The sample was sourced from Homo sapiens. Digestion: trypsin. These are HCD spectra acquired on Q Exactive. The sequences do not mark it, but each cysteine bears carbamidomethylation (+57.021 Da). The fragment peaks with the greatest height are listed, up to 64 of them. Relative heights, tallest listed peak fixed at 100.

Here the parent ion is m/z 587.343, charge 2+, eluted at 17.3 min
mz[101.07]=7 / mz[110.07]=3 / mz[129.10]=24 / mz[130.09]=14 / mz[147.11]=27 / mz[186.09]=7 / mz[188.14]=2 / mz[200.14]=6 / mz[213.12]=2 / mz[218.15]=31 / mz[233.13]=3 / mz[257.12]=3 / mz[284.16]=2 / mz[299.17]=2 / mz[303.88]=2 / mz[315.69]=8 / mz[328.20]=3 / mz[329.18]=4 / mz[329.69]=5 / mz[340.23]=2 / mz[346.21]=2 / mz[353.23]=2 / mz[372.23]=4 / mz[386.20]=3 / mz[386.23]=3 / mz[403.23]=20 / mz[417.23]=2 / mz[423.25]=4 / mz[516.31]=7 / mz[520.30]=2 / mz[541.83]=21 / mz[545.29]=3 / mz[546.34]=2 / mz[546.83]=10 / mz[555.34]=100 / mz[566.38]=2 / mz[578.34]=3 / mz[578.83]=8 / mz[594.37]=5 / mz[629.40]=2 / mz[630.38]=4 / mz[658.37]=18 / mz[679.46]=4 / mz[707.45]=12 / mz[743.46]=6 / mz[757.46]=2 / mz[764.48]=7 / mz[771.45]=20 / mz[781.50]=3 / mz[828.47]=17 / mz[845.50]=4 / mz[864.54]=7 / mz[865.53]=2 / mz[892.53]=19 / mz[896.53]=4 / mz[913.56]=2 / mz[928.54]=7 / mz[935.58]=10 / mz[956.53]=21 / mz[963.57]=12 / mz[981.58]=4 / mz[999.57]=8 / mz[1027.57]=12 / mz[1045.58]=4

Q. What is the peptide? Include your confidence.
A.
  M[Oxidation]LRQIIGQAK: 0.99

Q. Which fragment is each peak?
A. 147.11 y1 | 218.15 y2 | 346.21 y3 | 403.23 y4 | 516.31 y5 | 629.40 y6 | 757.46 y7 | 913.56 y8 | 417.23 b3 | 545.29 b4 | 658.37 b5 | 329.69 b5^2 | 771.45 b6 | 386.23 b6^2 | 828.47 b7 | 956.53 b8 | 1027.57 b9 | 129.10 y1-18 | 130.09 y1-17 | 200.14 y2-18 | 328.20 y3-18 | 329.18 y3-17 | 386.20 y4-17 | 896.53 y8-17 | 353.23 b3-64 | 594.37 b5-64 | 707.45 b6-64 | 764.48 b7-64 | 892.53 b8-64 | 963.57 b9-64 | 233.13 a2 | 630.38 a5 | 743.46 a6 | 928.54 a8 | 999.57 a9 | 555.34 p-64^2 | 578.34 p-18^2 | 578.83 p-17^2 | 186.09 internal-GQ | 257.12 internal-GQA | 299.17 internal-IGQ | 101.07 imm(Q)

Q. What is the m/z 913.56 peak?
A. The peak at m/z 913.56 belongs to y8, i.e. the last 8 residues (RQIIGQAK), charge 1+.

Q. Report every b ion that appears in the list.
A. b3, b4, b5, b6, b7, b8 and b9.